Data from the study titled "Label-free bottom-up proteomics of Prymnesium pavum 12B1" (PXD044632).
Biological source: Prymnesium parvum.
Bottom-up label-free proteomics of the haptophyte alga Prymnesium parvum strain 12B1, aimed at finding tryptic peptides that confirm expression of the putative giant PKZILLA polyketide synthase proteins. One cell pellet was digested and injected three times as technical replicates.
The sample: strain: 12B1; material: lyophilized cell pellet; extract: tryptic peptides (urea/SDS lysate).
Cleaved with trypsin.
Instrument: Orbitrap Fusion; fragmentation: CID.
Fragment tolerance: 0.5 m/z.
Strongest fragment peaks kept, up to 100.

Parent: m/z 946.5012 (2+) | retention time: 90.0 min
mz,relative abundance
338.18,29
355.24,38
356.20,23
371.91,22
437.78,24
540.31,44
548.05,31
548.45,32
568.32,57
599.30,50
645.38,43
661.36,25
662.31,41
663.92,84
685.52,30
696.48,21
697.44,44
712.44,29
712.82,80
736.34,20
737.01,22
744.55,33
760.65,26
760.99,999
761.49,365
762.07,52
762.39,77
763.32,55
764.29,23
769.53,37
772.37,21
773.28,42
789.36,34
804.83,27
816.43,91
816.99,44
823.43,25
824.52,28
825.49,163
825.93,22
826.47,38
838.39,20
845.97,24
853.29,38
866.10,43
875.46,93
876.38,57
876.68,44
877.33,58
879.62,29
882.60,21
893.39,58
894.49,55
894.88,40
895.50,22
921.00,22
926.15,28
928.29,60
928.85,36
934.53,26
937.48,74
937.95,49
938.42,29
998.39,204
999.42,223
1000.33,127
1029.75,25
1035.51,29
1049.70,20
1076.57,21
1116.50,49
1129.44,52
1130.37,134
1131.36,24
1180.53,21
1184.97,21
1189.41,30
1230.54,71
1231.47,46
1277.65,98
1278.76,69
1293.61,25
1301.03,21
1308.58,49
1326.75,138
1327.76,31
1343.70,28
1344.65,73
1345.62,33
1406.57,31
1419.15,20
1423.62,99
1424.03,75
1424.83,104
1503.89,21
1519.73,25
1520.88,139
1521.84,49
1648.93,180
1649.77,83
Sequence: [+42.0106]-AEEPPPLYKPELIEPK
Confidence: very high, 99%
Calculated monoisotopic mass: 1890.9979 Da
Intensity explained: 34%
Bonds covered: 8 of 15
Species: Prymnesium parvum
Measured neutral mass: 1890.988 Da
Assignments: 760.99 = y13++ | 1648.93 = b14 | 825.49 = y7 | 1520.88 = y13 | 1326.75 = y11 | 1423.62 = y12 | 663.92 = y11++ | 712.82 = y12++ | 599.30 = y5 | 1116.50 = y9 | 1521.84 = y13 13C | 645.38 = b6-H2O | 1327.76 = y11 13C | 1519.73 = b13 | 1293.61 = b11 | 1503.89 = y13-NH3